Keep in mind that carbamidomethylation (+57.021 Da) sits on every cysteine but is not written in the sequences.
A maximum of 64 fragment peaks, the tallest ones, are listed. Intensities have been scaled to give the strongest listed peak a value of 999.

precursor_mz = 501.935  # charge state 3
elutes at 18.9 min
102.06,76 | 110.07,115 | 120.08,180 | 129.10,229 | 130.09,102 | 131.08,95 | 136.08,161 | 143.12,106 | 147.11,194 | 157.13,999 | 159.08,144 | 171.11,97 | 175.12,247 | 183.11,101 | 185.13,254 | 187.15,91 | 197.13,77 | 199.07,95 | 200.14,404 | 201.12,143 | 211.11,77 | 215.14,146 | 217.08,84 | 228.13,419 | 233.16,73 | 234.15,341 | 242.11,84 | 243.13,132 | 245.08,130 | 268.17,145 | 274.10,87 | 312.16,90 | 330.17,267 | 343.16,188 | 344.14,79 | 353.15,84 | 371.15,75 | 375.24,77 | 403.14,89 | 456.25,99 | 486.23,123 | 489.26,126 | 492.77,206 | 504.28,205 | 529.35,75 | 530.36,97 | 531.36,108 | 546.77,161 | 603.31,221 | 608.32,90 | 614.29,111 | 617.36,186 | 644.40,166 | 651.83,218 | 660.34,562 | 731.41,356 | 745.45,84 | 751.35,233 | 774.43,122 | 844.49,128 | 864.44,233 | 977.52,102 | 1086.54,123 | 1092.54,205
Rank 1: ALNLDILHQHDSK
P(correct): 0.99
Monoisotopic mass: 1502.7841 Da | Explained intensity: 43% | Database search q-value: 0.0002 | Organism: Vibrio cholerae | Order not fixed by the main ion series: A1-L2, H10-D11
Fragment annotation:
ion	m/z
y1	147.11
y2	234.15
y4	486.23
y5	614.29
y6	751.35
y7	864.44
y8	977.52
y8++	489.26
y9	1092.54
y9++	546.77
y10++	603.31
y11++	660.34
b2	185.13
y1-H2O	129.10
y1-NH3	130.09
y11-NH3++	651.83
a2	157.13
internal NLD	343.16
imm(H)	110.07

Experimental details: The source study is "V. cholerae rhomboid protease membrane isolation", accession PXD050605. Source organism: Vibrio cholerae O1 biovar El Tor str. N16961. Conditions of this sample: strain: N16961; material: membrane fraction; fraction: gel band 10. Cleavage enzyme: trypsin. The mass spectrometer used for acquisition was Orbitrap Fusion Lumos.